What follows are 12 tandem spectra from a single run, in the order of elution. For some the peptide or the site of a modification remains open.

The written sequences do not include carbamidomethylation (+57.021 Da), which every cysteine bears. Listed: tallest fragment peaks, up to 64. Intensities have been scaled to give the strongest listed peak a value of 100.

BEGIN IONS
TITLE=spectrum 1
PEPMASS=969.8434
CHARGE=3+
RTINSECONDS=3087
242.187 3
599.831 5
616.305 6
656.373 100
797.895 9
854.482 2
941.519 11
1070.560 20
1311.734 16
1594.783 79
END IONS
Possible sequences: {"VLAPLFEDRAQALAASLGERSDHPVSR via the M+2 peak": "speculative, 30%", "VLAPLFEDRAQ[Deamidated]ALAASLGERSDHPVSR via the M+1 peak": "speculative, 25%", "something else": "tentative, 45%"}
Neutral mass: 2906.508 Da (M+2 peak)
Interpreted peaks for the first candidate: none made

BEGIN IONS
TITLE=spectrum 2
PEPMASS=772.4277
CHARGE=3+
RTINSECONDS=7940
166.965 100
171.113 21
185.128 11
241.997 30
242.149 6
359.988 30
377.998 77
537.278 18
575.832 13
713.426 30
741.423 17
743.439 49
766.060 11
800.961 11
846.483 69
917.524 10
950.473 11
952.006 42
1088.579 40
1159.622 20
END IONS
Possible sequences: {"VALQGNMDPTVLYAKPEAIRK via the M+1 peak": "good, 90%"}
Molecular formula: C103H172N28O30S; Monoisotopic mass: 2313.2515 Da; Explained intensity: 25%; Neutral mass: 2314.261 Da (M+1 peak)
Interpreted peaks:
- 713.426: y(6)
- 743.439: y(13)^2
- 800.961: y(14)^2
- 952.006: y(17)^2
- 171.113: b(2)

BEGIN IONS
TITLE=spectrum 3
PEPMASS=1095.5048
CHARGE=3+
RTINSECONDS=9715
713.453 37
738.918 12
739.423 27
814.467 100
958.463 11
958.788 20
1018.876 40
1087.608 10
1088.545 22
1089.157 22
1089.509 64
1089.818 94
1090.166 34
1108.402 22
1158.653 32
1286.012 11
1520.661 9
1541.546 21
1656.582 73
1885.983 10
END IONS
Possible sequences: {"SCREGVCGSDGMNMN[Deamidated]GKNGLACITPLSAVVK via the M+1 peak": "tentative, 40%", "SCREGVCGSDGMNMNGKN[Deamidated]GLACITPLSAVVK via the M+1 peak": "speculative, 20%", "something else": "tentative, 40%"}
Neutral mass: 3283.493 Da (M+1 peak)
Interpreted peaks for the first candidate:
- 713.453: y(7)
- 1087.608: y(10)
- 1158.653: y(11)
- 814.467: y(16)^2
- 1088.545: y(21)^2
- 1108.402: b(10)
- 1541.546: b(14)
- 1656.582: b(15)
- 1286.012: b(24)^2
- 1089.157: parent-H2O^3
- 1089.509: parent-NH3^3

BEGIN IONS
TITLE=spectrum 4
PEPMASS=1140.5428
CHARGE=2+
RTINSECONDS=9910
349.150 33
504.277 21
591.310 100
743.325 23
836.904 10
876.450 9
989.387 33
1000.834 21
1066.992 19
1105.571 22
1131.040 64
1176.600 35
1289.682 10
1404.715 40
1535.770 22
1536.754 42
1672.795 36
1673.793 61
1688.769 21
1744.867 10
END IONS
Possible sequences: {"AYNWAHMDIAGTAWVSGGKDK via the M+2 peak": "firm, 99%"}
Molecular formula: C102H148N28O30S; Monoisotopic mass: 2277.0637 Da; Explained intensity: 82%; Neutral mass: 2279.071 Da (M+2 peak)
Interpreted peaks:
- 504.277: y(5)
- 591.310: y(6)
- 876.450: y(8)
- 1105.571: y(11)
- 1176.600: y(12)
- 1289.682: y(13)
- 1404.715: y(14)
- 1535.770: y(15)
- 1672.795: y(16)
- 836.904: y(16)^2
- 349.150: b(3)
- 743.325: b(6)
- 989.387: b(8)
- 1131.040: parent-NH3^2
- 1673.793: y(16)+i

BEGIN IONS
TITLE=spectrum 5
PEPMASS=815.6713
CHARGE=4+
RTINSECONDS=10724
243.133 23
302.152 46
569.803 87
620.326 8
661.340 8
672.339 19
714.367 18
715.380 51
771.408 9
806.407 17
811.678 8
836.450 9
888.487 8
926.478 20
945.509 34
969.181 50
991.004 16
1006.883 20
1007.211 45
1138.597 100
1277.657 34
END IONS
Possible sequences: {"GMLLQAGAEHLGVPVDELSTTPGNVVHTTTGR via the M+2 peak": "tentative, 60%", "something else": "tentative, 40%"}
Neutral mass: 3258.656 Da (M+2 peak)
Interpreted peaks:
- 672.339: y(6)
- 771.408: y(7)
- 1138.597: y(11)
- 569.803: y(11)^2
- 620.326: y(12)^2
- 714.367: y(14)^2
- 991.004: y(19)^2
- 302.152: b(3)
- 1277.657: b(13)
- 243.133: internal EL

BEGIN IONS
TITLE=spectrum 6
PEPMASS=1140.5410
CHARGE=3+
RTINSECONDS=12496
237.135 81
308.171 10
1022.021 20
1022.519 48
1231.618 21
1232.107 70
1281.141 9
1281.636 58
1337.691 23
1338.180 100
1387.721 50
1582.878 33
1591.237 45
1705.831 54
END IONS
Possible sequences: {"VHAEAMAQCIGEETGKPLWESATEVTSMINK via the M+2 peak": "tentative, 60%", "something else": "tentative, 40%"}
Neutral mass: 3418.601 Da (M+2 peak)
Interpreted peaks:
- 1022.519: y(9)
- 1705.831: y(15)
- 1591.237: y(29)^2
- 237.135: b(2)
- 308.171: b(3)

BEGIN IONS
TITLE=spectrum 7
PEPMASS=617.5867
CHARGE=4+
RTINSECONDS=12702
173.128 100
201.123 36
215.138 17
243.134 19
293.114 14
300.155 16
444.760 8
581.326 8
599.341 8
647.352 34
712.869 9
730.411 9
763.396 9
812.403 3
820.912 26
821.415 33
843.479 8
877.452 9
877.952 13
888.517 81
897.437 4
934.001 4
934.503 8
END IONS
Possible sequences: {"SILEGVLLDTMYEIPSKKDVSK via the M+2 peak": "good, 90%"}
Molecular formula: C110H185N25O36S; Monoisotopic mass: 2464.3135 Da; Explained intensity: 96%; Neutral mass: 2466.318 Da (M+2 peak)
Interpreted peaks:
- 888.517: y(8)
- 444.760: y(8)^2
- 647.352: y(11)^2
- 712.869: y(12)^2
- 763.396: y(13)^2
- 820.912: y(14)^2
- 877.452: y(15)^2
- 934.001: y(16)^2
- 201.123: b(2)
- 599.341: b(6)
- 812.403: y(14)-NH3^2
- 581.326: b(6)-H2O
- 173.128: a(2)
- 215.138: internal LE-CO
- 243.134: internal LE
- 293.114: internal YE
- 300.155: internal LEG
- 821.415: y(14)^2+i
- 877.952: y(15)^2+i
- 934.503: y(16)^2+i

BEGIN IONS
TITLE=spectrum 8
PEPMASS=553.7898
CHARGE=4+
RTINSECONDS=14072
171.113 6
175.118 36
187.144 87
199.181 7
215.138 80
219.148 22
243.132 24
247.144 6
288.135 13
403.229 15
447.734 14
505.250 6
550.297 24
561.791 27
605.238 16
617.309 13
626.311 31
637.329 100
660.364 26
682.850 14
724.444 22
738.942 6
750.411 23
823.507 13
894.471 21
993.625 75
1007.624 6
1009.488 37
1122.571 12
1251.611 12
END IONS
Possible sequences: {"GTFVMPTLIELDSFDELKR via the M+1 peak": "good, 90%"}
Molecular formula: C100H159N23O31S; Monoisotopic mass: 2210.1293 Da; Explained intensity: 33%; Neutral mass: 2211.130 Da (M+1 peak)
Interpreted peaks:
- 175.118: y(1)
- 660.364: y(5)
- 894.471: y(7)
- 447.734: y(7)^2
- 1009.488: y(8)
- 505.250: y(8)^2
- 1122.571: y(9)
- 561.791: y(9)^2
- 1251.611: y(10)
- 626.311: y(10)^2
- 682.850: y(11)^2
- 617.309: y(10)-H2O^2
- 288.135: b(3)-H2O

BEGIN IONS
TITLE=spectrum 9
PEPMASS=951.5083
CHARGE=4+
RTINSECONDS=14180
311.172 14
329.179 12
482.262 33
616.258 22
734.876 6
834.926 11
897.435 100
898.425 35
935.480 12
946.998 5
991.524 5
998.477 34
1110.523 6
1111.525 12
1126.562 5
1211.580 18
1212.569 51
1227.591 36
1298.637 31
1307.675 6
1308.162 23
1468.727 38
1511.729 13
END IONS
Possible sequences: {"QTVLGLGIPHTAPTADTFLTVSIGLATQTPAIGSHCR via the M+1 peak": "good, 90%"}
Molecular formula: C167H273N47O52S; Monoisotopic mass: 3800.9883 Da; Explained intensity: 68%; Neutral mass: 3802.004 Da (M+1 peak)
Interpreted peaks:
- 616.258: y(5)
- 897.435: y(8)
- 998.477: y(9)
- 1126.562: y(10)
- 1227.591: y(11)
- 1298.637: y(12)
- 1468.727: y(14)
- 734.876: y(14)^2
- 834.926: y(16)^2
- 991.524: y(19)^2
- 1307.675: y(25)^2
- 329.179: b(3)
- 311.172: b(3)-H2O
- 482.262: b(5)-NH3
- 946.998: parent-NH3^4

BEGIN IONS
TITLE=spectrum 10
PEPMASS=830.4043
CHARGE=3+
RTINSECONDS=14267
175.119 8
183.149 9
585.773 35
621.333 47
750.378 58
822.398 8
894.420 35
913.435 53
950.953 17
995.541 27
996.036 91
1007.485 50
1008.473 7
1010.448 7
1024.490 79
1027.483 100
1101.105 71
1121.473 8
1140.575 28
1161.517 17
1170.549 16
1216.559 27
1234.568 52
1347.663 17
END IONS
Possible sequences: {"ETSFFTAHEALLLNYEEAFVR via the M+2 peak": "good, 90%"}
Molecular formula: C115H167N27O35; Monoisotopic mass: 2486.2118 Da; Explained intensity: 47%; Neutral mass: 2488.191 Da (M+2 peak)
Interpreted peaks:
- 175.119: y(1)
- 621.333: y(5)
- 750.378: y(6)
- 913.435: y(7)
- 1027.483: y(8)
- 1140.575: y(9)
- 1121.473: b(10)
- 1234.568: b(11)
- 1347.663: b(12)
- 1010.448: y(8)-NH3
- 1216.559: b(11)-H2O

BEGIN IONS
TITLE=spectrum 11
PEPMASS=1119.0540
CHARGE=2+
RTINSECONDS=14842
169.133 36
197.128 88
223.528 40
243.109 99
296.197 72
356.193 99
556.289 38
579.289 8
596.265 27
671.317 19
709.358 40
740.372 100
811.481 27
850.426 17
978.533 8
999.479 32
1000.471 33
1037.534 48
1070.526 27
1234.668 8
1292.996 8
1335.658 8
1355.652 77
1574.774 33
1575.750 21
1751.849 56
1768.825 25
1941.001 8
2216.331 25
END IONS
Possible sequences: {"NQLLGSMTDEVAGLVLGN[Deamidated]NYK": "tentative, 55%", "NQLLGSMTDEVAGLVLGNN[Deamidated]YK": "speculative, 25%", "something else": "speculative, 20%"}
Neutral mass: 2236.093 Da
Interpreted peaks for the first candidate:
- 596.265: y(5)
- 709.358: y(6)
- 978.533: y(9)
- 1768.825: y(17)
- 243.109: b(2)
- 356.193: b(3)
- 1751.849: y(17)-NH3

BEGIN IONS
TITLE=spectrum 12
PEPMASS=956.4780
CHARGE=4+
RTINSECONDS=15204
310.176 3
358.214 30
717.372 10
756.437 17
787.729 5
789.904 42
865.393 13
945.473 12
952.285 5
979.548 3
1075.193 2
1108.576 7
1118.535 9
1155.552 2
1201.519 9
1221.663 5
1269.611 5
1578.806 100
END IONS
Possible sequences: {"ILMLEGTPDMRADDLEVGSTVPEMIEADLKLEYK via the M+1 peak": "tentative, 60%", "something else": "tentative, 40%"}
Neutral mass: 3821.883 Da (M+1 peak)
Interpreted peaks:
- 310.176: y(2)
- 979.548: y(8)
- 1108.576: y(9)
- 1221.663: y(10)
- 1578.806: y(13)
- 789.904: y(13)^2
- 1155.552: y(31)^3
- 358.214: b(3)

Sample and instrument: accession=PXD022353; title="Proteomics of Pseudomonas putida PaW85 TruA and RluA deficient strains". Material from Pseudomonas putida KT2440 was analysed. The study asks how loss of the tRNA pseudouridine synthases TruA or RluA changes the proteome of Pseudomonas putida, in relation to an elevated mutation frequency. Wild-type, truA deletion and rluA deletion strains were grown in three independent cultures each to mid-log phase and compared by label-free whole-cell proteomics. Sample details: strain: PaW85 (KT2440 isogenic); material: whole cells; genotype: rluA deletion; medium: M9 glucose + casamino acids; time: mid-log phase. The digesting enzyme was trypsin. Mass spectrometer used: LTQ Orbitrap XL.